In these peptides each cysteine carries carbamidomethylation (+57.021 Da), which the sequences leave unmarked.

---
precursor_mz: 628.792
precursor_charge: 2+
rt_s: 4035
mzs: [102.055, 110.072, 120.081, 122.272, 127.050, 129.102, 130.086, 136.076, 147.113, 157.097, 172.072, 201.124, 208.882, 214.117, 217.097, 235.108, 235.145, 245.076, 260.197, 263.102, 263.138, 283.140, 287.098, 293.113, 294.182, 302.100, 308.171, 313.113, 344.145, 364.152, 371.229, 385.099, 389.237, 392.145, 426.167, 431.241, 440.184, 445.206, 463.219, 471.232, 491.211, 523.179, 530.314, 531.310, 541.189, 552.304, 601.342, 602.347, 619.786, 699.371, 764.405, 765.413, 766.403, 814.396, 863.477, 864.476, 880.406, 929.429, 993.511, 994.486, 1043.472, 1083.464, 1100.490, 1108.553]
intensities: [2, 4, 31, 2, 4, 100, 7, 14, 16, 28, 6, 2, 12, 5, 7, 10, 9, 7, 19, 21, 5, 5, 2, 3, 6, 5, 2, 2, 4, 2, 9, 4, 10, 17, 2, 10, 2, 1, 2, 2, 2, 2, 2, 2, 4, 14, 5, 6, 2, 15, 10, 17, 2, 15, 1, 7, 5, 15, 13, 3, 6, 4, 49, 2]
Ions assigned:
| m/z | ion |
|---|---|
| 147.113 | y1 |
| 260.197 | y2 |
| 389.237 | y3 |
| 552.304 | y4 |
| 699.371 | y5 |
| 814.396 | y6 |
| 929.429 | y7 |
| 1043.472 | y8 |
| 1100.490 | y9 |
| 157.097 | b2 |
| 214.117 | b3 |
| 130.086 | y1-NH3 |
| 371.229 | y3-H2O |
| 1083.464 | y9-NH3 |
| 426.167 | b5-NH3 |
| 541.189 | b6-NH3 |
| 129.102 | a2 |
| 619.786 | p-H2O++ |
| 172.072 | internal GN |
| 287.098 | internal GND |
| 293.113 | internal YE |
| 440.184 | internal FYE |
| 102.055 | Imm-E |
| 120.081 | Imm-F |
| 136.076 | Imm-Y |
Possible identities:
#1 GVGNDDFYELK [0.99]
Monoisotopic mass: 1255.5721 Da
Bond coverage: 9 of 10
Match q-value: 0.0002
Residues whose order the peaks leave open: G1-V2
Likely co-fragmented peptide: FDEVYAVHFK, charge 2, m/z 627.81; its peaks: b2 263.102, y2 294.182, b3 392.145, y3 431.241, b4 491.211, y5 601.342, y6 764.405, y7 863.477

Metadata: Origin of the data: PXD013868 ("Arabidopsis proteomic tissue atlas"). The sample material stems from Arabidopsis thaliana. Protease used: trypsin. Instrument and fragmentation method: Q Exactive HF, HCD.